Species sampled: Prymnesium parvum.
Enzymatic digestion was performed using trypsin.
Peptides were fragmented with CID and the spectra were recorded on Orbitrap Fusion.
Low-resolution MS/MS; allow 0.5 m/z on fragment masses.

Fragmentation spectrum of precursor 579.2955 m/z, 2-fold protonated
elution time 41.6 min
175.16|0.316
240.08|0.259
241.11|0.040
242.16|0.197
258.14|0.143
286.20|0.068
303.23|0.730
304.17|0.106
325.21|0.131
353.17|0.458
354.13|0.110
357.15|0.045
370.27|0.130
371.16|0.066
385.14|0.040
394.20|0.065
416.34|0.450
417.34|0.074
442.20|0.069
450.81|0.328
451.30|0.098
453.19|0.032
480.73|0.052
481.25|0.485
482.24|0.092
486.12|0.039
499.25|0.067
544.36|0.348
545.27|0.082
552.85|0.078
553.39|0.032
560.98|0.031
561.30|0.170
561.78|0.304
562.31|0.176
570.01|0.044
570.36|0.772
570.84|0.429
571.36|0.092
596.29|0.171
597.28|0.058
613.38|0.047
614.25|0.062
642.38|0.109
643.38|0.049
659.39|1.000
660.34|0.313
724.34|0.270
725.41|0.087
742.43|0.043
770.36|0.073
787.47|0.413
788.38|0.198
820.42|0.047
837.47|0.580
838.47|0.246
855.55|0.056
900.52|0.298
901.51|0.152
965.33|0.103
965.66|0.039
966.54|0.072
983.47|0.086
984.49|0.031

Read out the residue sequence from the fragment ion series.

The precursor appears at m/z 579.2955 with charge 2+; its neutral mass is 1156.576 Da.

The y ladder begins at 19.018 (water plus a proton) and is read from the C-terminus:
y1 175.16: +156.14 = R
y2 303.23: +128.07 = K/Q
y3 416.34: +113.11 = L/I
y4 544.36: +128.02 = K/Q
y5 659.39: +115.03 = D
y6 787.47: +128.08 = K/Q
y7 900.52: +113.05 = L/I
Subtract the last y ion from the whole peptide (MH+): 257.06 = a gap, perhaps A + W, or C(+57.02) + P, or E + K/Q, or R + T

Take a proton (1.007) as the start and read the b series from the N-terminus:
b2 258.14: +257.13 = a gap, perhaps A + W, or C(+57.02) + P, or E + K/Q, or R + T
b4 499.25: +241.11 = a gap, perhaps K/Q + L/I
b5 614.25: +115.00 = D
b6 742.43: +128.18 = K/Q
b7 855.55: +113.12 = L/I
b8 983.47: +127.92 = K/Q
From the final b ion to the whole peptide (MH+ minus water): 156.10 = R

The steps fix (257.13 Da)L(K/Q)D(K/Q)L(K/Q)R, where a mass stands for residues that they leave open. Mass does not tell L from I, so L stands for either.

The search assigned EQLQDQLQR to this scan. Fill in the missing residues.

- EQ: calculated 257.101, observed 257.13
Calculated mass 1156.584 Da; observed 1156.576 Da.

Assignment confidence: 99%
Explained peaks: y5 = 659.39 | prec-H2O++ = 570.36 | y2 = 303.23 | b7-H2O = 837.47 | b4-H2O = 481.25 | b3-H2O = 353.17 | y3 = 416.34 | y6 = 787.47 | y4 = 544.36 | y7++ = 450.81 | y1 = 175.16 | y5 iso1 = 660.34 | y7 = 900.52 | b6-H2O = 724.34 | b2-H2O = 240.08 | y6 iso1 = 788.38 | b5-H2O = 596.29 | y7 iso1 = 901.51 | b2 = 258.14 | y5-NH3 = 642.38 | b6-H2O iso1 = 725.41 | b8 = 983.47 | y4 iso1 = 545.27 | y3 iso1 = 417.34 | y6-NH3 = 770.36 | y2-NH3 = 286.20 | b4 = 499.25 | y6++ = 394.20 | b5 = 614.25 | b7 = 855.55 | y5-NH3 iso1 = 643.38 | b6 = 742.43 | b8 iso1 = 984.49